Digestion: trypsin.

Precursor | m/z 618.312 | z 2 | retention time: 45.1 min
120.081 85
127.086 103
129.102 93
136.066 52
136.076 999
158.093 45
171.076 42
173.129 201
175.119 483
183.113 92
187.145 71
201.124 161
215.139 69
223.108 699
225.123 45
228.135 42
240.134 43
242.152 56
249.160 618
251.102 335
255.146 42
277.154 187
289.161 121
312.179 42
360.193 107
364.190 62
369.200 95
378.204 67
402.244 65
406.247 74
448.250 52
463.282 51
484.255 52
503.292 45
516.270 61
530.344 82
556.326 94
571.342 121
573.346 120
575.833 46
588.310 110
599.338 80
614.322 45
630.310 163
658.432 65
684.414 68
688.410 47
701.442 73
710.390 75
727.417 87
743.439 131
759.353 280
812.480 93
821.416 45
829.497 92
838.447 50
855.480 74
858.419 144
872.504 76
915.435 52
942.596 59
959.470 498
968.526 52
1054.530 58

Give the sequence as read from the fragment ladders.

In neutral form, the 2+ precursor at m/z 618.312 has a mass of 1234.609 Da.

y fragments, read from the C-terminus, starting with one water and one proton (19.018):
y1 175.119: +156.101 = R
y2 312.179: +137.060 = H
y3 369.200: +57.021 = G
y4 516.270: +147.070 = F
y5 630.310: +114.040 = N
y6 759.353: +129.043 = E
y7 858.419: +99.066 = V
y8 959.470: +101.051 = T
Delta (MH+ - last y): 276.15 = possibly L/I + Y

b ions, from the N-terminus, starting at a proton (1.007):
b2 277.154: +276.147 = possibly L/I + Y
b3 378.204: +101.050 = T

These steps get as far as [gap 276.147]TVENFGHR, leaving the gaps open.

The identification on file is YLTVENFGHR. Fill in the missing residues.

Gap 276.147 -> YL (276.147)
Whole peptide: calculated 1234.609 Da, measured 1234.609.

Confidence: 99%
Annotated peaks: 120.081 imm F, 136.076 imm Y, 158.093 y1-NH3, 173.129 int(TV-CO), 175.119 y1, 183.113 int(TV-H2O), 187.145 int(LT-CO), 201.124 int(TV), 215.139 int(LT), 249.160 a2, 277.154 b2, 312.179 y2, 360.193 b3-H2O, 369.200 y3, 378.204 b3, 516.270 y4, 588.310 b5-H2O, 630.310 y5, 759.353 y6, 858.419 y7, 959.470 y8, 1054.530 y9-H2O